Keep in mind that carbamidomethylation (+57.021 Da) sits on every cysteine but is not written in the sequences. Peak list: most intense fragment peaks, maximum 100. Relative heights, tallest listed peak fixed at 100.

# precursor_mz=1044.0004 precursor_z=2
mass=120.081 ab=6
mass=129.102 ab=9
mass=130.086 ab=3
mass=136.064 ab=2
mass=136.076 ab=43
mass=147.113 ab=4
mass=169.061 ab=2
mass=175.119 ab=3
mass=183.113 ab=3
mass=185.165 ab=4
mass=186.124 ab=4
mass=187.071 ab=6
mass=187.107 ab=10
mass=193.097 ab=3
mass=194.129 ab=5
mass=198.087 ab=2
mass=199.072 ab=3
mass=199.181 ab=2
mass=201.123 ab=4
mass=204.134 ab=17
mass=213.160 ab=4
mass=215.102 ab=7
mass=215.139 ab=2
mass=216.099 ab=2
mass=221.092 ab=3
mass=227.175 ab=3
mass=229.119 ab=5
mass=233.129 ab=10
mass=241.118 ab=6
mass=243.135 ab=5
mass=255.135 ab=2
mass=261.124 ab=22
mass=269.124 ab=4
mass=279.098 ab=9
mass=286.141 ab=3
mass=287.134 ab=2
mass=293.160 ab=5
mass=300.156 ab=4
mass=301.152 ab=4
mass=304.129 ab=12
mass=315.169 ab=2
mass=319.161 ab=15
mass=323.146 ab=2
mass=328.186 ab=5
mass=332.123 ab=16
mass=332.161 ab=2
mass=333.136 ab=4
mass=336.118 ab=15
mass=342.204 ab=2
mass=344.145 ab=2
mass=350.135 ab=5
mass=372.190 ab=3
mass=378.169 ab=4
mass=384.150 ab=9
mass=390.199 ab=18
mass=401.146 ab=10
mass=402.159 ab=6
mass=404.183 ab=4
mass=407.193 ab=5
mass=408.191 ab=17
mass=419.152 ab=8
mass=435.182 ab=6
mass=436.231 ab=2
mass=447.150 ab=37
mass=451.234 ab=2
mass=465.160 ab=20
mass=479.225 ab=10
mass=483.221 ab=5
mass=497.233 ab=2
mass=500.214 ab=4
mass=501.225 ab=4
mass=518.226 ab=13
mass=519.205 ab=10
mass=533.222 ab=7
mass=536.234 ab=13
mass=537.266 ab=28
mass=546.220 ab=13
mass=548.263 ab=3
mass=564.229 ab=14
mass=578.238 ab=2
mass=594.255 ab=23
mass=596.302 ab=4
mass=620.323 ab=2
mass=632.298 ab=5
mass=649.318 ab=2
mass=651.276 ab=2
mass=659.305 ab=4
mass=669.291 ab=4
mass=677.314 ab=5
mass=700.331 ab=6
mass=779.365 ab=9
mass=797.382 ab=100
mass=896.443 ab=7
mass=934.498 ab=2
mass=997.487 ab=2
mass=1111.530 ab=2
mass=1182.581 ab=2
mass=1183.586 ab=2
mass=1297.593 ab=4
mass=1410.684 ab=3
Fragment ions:
| m/z | ion |
|---|---|
| 120.081 | imm(F) |
| 129.102 | y1-H2O |
| 130.086 | y1-NH3 |
| 136.076 | imm(Y) |
| 147.113 | y1 |
| 169.061 | b2-H2O |
| 183.113 | internal TV-H2O |
| 185.165 | internal VI-CO |
| 186.124 | y2-H2O |
| 187.071 | b2 |
| 187.107 | y2-NH3 |
| 193.097 | internal GY-CO |
| 198.087 | internal NT-H2O |
| 199.181 | internal IL-CO |
| 201.123 | internal TV |
| 204.134 | y2 |
| 213.160 | internal VI |
| 215.102 | internal DV |
| 216.099 | internal NT |
| 221.092 | internal GY |
| 227.175 | internal IL |
| 229.119 | internal LD |
| 233.129 | internal PY-CO |
| 261.124 | internal PY |
| 269.124 | internal ANT-H2O |
| 279.098 | internal YD |
| 287.134 | internal ANT |
| 300.156 | internal LDA |
| 301.152 | y3-H2O |
| 315.169 | internal NTV |
| 319.161 | y3 |
| 328.186 | internal DVI |
| 332.123 | b3-H2O |
| 336.118 | internal GYD |
| 342.204 | internal ILD |
| 350.135 | b3 |
| 372.190 | y4-H2O |
| 390.199 | y4 |
| 402.159 | internal DANT |
| 408.191 | internal PYF |
| 447.150 | b4-H2O |
| 465.160 | b4 |
| 536.234 | a5 |
| 537.266 | y5 |
| 546.220 | b5-H2O |
| 564.229 | b5 |
| 594.255 | internal PYFAD |
| 649.318 | a6 |
| 651.276 | internal PYFADG |
| 659.305 | b6-H2O |
| 677.314 | b6 |
| 700.331 | y6 |
| 779.365 | y7-H2O |
| 797.382 | y7 |
| 896.443 | y8 |
| 997.487 | y9 |
| 1111.530 | y10 |
| 1182.581 | y11 |
| 1183.586 | y11 M+1 |
| 1297.593 | y12 |
| 1410.684 | y13 |
Best candidate: EGYDVILDANTVPYFADGK [99%]
PTMs: none
Chemical formula: C95H139N21O32
Theoretical neutral mass: 2085.9895 Da
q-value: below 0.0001
Protein match: Chaperone protein Skp (ompH, B4F261)
Protein's organism: Proteus mirabilis
Precursor neutral mass: 2085.986 Da
Stretches of unproven order: E1-G2

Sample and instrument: Species listed for the study: Candida albicans and Proteus mirabilis HI4320. Digest: trypsin. The instrument was Q Exactive HF.